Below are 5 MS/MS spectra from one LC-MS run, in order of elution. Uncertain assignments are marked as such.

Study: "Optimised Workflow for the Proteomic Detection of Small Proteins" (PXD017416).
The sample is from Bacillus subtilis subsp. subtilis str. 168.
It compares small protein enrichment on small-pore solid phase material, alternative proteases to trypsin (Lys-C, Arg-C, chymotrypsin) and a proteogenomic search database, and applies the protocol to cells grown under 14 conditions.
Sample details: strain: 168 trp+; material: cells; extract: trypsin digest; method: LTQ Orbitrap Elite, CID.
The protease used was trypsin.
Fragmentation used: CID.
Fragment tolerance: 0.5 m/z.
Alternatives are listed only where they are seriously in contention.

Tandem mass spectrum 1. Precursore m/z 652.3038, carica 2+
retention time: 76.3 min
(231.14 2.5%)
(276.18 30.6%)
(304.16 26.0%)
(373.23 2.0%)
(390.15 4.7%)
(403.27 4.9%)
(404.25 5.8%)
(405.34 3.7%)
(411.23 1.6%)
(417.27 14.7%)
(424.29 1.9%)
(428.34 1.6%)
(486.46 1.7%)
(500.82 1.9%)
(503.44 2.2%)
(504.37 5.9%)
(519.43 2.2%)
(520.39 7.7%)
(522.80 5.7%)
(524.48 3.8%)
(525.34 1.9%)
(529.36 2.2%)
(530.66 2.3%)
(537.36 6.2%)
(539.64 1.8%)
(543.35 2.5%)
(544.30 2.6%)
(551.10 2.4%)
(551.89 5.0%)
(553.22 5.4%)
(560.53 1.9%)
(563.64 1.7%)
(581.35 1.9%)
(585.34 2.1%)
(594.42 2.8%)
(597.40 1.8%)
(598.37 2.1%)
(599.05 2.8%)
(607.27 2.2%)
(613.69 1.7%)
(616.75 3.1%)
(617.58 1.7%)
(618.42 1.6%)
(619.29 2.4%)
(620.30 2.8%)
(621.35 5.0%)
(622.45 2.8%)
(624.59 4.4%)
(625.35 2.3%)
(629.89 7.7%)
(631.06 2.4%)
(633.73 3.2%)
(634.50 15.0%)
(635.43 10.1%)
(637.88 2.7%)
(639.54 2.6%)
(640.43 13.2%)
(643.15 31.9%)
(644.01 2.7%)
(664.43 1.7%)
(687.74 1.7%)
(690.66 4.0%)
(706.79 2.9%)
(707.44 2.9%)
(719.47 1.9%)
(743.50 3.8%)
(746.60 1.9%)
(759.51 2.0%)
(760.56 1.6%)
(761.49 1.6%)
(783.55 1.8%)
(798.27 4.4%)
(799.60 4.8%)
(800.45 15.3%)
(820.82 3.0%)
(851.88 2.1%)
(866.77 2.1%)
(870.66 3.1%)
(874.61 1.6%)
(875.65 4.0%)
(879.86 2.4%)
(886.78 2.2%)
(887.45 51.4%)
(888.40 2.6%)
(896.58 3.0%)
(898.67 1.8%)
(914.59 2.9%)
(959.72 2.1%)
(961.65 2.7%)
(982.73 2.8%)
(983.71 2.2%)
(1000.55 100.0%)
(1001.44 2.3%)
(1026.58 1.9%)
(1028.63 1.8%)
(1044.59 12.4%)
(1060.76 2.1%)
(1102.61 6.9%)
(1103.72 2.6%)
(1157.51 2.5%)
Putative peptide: (cam)-FVLSC(cam)SYNEK (confidence 70%)
Fragment ions:
| m/z | ion |
|---|---|
| 390.15 | y_3 |
| 553.22 | y_4 |
| 640.43 | y_5 |
| 800.45 | y_6 |
| 887.45 | y_7 |
| 1000.55 | y_8 |
| 304.16 | b_2 |
| 417.27 | b_3 |
| 504.37 | b_4 |
| 914.59 | b_7 |
| 1157.51 | b_9 |
| 373.23 | y_3-NH3 |
| 896.58 | b_7-H2O |
| 276.18 | y_2 or a_2 |
| 643.15 | precursor-H2O²⁺ |
| 888.40 | y_7 isotope |
| 1001.44 | y_8 isotope |

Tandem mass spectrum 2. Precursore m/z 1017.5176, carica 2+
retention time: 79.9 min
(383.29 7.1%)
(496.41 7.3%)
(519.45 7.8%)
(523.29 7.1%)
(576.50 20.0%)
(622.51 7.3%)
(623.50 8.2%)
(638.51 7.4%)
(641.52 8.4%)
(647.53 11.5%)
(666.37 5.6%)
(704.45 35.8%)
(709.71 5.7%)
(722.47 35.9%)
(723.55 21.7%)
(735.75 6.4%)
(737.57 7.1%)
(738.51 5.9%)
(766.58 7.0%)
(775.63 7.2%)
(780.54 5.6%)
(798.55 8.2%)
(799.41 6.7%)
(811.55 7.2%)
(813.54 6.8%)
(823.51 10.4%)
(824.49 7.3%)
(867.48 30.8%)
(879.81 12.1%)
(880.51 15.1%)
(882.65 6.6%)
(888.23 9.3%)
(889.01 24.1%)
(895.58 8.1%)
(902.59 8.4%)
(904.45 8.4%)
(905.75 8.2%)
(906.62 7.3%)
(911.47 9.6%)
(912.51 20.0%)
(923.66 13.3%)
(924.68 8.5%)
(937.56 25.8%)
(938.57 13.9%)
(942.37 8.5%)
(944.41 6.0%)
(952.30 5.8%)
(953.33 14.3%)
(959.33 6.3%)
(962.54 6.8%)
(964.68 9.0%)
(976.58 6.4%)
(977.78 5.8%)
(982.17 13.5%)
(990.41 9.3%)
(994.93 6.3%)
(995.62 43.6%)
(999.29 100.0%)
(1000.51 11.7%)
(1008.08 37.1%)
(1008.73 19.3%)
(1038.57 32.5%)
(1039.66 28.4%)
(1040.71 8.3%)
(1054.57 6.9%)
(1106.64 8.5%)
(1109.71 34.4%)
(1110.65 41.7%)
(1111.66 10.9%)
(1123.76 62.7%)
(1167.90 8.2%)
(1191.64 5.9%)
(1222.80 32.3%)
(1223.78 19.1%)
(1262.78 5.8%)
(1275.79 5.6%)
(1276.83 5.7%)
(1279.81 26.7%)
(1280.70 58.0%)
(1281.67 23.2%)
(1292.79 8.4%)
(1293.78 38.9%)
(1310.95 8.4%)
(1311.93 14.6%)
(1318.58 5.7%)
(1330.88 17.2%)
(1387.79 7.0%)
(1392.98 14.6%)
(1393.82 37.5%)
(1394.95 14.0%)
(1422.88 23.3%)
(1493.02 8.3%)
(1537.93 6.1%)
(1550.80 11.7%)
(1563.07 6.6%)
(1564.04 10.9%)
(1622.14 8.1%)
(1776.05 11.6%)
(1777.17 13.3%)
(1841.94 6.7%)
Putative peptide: LIN(deam)AAQEAVQQYGAGTGSVR (confidence 95%)
Elemental formula: C86H140N26O31
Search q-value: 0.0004
Protein's organism: Bacillus subtilis
Order taken from the database: L1-A4, T16-R20
Fragment ions:
| m/z | ion |
|---|---|
| 519.45 | y_5 |
| 576.50 | y_6 |
| 647.53 | y_7 |
| 704.45 | y_8 |
| 867.48 | y_9 |
| 995.62 | y_10 |
| 1123.76 | y_11 |
| 1222.80 | y_12 |
| 1293.78 | y_13 |
| 1422.88 | y_14 |
| 1550.80 | y_15 |
| 1622.14 | y_16 |
| 811.55 | y_16²⁺ |
| 911.47 | b_9 |
| 1167.90 | b_11 |
| 1330.88 | b_12 |
| 1387.79 | b_13 |
| 1106.64 | y_11-NH3 |
| 1275.79 | y_13-H2O |
| 1276.83 | y_13-NH3 |
| 638.51 | y_13-H2O²⁺ |
| 1841.94 | b_19-H2O |
| 1008.08 | precursor-H2O²⁺ |
| 1223.78 | y_12 isotope |

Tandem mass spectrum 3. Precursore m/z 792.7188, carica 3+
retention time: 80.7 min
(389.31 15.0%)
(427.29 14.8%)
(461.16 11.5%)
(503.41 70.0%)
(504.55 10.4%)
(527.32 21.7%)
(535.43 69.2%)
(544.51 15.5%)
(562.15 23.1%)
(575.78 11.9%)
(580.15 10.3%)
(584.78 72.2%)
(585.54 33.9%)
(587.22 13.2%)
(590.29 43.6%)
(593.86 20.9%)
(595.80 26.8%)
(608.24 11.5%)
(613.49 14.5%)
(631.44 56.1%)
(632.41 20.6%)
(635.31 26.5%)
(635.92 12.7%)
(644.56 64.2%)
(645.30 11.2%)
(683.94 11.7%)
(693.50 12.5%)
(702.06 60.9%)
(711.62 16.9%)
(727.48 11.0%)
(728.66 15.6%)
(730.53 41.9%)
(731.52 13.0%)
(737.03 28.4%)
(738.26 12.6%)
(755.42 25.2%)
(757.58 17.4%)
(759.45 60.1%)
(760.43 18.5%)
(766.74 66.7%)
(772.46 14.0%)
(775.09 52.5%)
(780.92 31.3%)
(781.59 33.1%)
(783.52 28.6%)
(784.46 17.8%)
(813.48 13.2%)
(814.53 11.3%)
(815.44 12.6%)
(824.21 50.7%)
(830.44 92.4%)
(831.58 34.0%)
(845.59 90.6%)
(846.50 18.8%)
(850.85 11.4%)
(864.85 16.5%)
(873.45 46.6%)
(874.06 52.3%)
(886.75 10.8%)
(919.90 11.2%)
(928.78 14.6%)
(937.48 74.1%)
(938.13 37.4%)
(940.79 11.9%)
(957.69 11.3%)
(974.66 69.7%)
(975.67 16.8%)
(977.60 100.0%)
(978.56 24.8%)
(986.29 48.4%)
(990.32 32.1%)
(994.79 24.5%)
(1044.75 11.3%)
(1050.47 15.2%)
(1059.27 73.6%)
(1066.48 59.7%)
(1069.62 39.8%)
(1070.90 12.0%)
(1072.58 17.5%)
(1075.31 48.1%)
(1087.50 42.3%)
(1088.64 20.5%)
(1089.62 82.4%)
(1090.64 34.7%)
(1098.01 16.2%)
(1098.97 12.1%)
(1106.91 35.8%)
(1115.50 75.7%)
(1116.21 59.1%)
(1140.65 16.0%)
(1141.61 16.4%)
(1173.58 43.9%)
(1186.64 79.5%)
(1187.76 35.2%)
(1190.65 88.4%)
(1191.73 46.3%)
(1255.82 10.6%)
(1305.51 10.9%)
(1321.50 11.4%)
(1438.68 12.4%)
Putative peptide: (cam)-GLGIEKDDTTVTDEDVQNELK (confidence 35%) or GLGIE(cam)KDDTTVTDEDVQNELK (confidence 5%)
The site of the modification is ambiguous.
Fragment ions (top candidate):
| m/z | ion |
|---|---|
| 389.31 | y_3 |
| 503.41 | y_4 |
| 631.44 | y_5 |
| 730.53 | y_6 |
| 845.59 | y_7 |
| 974.66 | y_8 |
| 1089.62 | y_9 |
| 1190.65 | y_10 |
| 595.80 | y_10²⁺ |
| 990.32 | y_17²⁺ |
| 1075.31 | y_19²⁺ |
| 527.32 | b_5 |
| 544.51 | b_10²⁺ |
| 1186.64 | b_11 |
| 593.86 | b_11²⁺ |
| 644.56 | b_12²⁺ |
| 702.06 | b_13²⁺ |
| 766.74 | b_14²⁺ |
| 824.21 | b_15²⁺ |
| 873.45 | b_16²⁺ |
| 937.48 | b_17²⁺ |
| 994.79 | b_18²⁺ |
| 1059.27 | b_19²⁺ |
| 1115.50 | b_20²⁺ |
| 1072.58 | y_9-NH3 |
| 757.58 | b_14-H2O²⁺ |
| 504.55 | y_4 isotope |
| 632.41 | y_5 isotope |
| 731.52 | y_6 isotope |
| 846.50 | y_7 isotope |
| 975.67 | y_8 isotope |
| 1090.64 | y_9 isotope |
| 1187.76 | b_11 isotope |
| 1191.73 | y_10 isotope |

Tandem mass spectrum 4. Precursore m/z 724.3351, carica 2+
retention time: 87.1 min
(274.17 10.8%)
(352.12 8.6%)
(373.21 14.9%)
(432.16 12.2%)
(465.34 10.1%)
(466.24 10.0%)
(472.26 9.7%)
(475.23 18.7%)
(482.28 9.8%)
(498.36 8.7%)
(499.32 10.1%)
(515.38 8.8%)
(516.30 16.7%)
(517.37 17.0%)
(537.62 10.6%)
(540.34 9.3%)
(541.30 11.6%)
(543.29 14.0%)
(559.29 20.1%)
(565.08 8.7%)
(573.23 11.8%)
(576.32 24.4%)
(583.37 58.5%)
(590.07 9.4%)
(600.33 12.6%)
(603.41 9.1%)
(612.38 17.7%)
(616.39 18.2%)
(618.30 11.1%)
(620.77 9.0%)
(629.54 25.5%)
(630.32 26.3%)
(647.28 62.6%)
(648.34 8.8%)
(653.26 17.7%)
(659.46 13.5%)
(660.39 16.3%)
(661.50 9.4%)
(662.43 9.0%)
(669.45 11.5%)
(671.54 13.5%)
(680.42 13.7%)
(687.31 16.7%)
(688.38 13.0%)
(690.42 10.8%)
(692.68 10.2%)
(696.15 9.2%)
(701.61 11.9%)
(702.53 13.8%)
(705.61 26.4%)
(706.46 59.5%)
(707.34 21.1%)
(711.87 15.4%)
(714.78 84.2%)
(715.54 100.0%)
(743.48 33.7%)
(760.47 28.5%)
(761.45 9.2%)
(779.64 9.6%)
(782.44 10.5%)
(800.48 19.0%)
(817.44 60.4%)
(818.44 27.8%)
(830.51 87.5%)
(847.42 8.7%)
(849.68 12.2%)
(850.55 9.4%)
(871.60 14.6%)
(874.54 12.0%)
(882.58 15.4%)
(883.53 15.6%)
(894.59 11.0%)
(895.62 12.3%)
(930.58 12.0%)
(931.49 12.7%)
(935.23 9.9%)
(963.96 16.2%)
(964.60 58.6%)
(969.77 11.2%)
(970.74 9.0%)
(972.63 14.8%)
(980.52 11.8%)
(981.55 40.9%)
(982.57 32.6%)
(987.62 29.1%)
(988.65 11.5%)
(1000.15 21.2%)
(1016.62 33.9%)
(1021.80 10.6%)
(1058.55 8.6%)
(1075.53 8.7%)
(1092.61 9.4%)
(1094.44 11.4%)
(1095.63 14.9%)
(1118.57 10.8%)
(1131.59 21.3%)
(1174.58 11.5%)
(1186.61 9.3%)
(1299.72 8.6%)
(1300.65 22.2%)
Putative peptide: SN(deam)NDWSC(cam)PIVVR (confidence 65%) or SNN(deam)DWSC(cam)PIVVR (confidence 35%)
The site of the modification is ambiguous.
Protein's organism: Bacillus subtilis
Fragment ions (top candidate):
| m/z | ion |
|---|---|
| 274.17 | y_2 |
| 373.21 | y_3 |
| 583.37 | y_5 |
| 743.48 | y_6 |
| 830.51 | y_7 |
| 1016.62 | y_8 |
| 1131.59 | y_9 |
| 432.16 | b_4 |
| 618.30 | b_5 |
| 1075.53 | b_9 |
| 1174.58 | b_10 |
| 600.33 | b_5-H2O |
| 687.31 | b_6-H2O |
| 715.54 | precursor-H2O²⁺ |

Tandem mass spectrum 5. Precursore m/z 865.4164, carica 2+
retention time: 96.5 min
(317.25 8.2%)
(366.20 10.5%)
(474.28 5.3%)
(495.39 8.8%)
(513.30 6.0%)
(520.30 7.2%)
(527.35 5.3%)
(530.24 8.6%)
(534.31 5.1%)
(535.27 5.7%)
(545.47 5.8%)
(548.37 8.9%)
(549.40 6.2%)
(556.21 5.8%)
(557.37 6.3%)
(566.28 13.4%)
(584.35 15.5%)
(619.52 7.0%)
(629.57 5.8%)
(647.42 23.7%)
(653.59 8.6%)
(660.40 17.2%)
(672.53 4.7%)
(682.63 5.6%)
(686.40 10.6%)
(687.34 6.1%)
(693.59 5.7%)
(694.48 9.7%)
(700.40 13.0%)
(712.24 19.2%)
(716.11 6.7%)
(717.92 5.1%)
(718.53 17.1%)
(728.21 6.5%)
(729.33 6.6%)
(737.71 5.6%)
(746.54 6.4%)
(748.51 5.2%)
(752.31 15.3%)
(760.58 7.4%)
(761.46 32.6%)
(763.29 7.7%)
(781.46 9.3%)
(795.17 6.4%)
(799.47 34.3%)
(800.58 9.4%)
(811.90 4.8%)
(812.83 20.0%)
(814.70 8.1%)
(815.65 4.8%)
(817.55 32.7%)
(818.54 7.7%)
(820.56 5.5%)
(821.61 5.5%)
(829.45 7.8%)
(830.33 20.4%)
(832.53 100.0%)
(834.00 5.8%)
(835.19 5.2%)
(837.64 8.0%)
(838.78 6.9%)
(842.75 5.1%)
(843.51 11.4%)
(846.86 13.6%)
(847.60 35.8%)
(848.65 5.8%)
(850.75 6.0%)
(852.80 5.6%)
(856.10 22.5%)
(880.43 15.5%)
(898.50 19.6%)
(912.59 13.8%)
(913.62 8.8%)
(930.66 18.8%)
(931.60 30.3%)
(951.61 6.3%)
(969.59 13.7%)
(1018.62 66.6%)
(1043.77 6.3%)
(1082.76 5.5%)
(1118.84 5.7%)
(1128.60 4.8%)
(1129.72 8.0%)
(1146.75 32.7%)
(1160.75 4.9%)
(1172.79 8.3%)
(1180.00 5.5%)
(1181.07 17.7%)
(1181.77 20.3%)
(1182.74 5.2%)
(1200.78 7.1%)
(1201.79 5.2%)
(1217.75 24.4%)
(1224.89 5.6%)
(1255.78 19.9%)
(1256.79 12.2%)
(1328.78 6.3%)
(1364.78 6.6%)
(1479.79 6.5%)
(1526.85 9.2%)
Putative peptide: none found